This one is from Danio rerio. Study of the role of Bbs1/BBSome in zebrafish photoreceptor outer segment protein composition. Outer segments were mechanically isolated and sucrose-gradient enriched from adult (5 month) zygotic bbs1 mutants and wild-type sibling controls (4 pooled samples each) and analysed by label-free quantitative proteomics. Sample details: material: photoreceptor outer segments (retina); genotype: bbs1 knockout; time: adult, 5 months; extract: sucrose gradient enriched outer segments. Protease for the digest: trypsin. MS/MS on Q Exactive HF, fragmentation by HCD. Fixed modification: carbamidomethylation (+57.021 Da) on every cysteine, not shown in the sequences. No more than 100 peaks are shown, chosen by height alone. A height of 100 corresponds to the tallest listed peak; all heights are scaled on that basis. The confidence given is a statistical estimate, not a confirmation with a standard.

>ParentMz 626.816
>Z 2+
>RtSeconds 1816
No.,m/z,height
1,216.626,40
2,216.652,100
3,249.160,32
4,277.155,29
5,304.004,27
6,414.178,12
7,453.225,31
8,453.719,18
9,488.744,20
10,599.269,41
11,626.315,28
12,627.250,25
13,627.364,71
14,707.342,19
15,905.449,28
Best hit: YIAPTGPTGTM(+15.99)K, good
Molecular formula: C55H89N13O18S; Theoretical neutral mass: 1251.6169 Da; Matched intensity: 31%; Cleavages seen: 3 of 11; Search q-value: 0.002; Protein match: Fascin (fscn1b, A0A0A0MPL5); Residues: 229-240; Precursor neutral mass: 1251.617 Da; Residues the ladder does not order: Y1-I2, P4-T5, G6-K12
Peak annotations: 707.34 y7 | 905.45 y9 | 453.23 y9++ | 488.74 y10++ | 277.16 b2 | 249.16 a2